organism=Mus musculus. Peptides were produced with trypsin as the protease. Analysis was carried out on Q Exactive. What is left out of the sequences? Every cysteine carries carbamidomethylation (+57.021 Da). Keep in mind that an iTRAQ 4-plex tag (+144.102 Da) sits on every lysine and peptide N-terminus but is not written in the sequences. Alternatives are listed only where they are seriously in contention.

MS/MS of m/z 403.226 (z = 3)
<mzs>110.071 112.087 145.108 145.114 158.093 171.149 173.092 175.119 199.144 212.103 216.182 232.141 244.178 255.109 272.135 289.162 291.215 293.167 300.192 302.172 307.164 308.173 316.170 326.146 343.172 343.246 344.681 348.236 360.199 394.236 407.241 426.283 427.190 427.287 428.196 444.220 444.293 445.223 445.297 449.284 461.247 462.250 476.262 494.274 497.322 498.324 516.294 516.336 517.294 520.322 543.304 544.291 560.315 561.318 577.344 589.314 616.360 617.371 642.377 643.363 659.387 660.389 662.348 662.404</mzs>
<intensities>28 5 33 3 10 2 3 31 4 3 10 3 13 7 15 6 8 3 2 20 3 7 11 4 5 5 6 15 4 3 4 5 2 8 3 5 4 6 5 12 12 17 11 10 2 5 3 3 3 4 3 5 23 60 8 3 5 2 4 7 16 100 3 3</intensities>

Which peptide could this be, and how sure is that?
{"YVSHGATGK": "99%"}

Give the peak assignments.
291.215 [y(1)], 348.236 [y(2)], 449.284 [y(3)], 520.322 [y(4)], 577.344 [y(5)], 308.173 [b(1)], 407.241 [b(2)], 494.274 [b(3)], 316.170 [b(4)++], 344.681 [b(5)++], 560.315 [y(5)-NH3], 476.262 [b(3)-H2O], 307.164 [b(4)-H2O++], 110.071 [imm H], 145.108 [cleaved tag]

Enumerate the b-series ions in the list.
b1, b2, b3, b4 and b5.

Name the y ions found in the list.
y1, y2, y3, y4 and y5.

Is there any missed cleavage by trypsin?
No missed cleavages.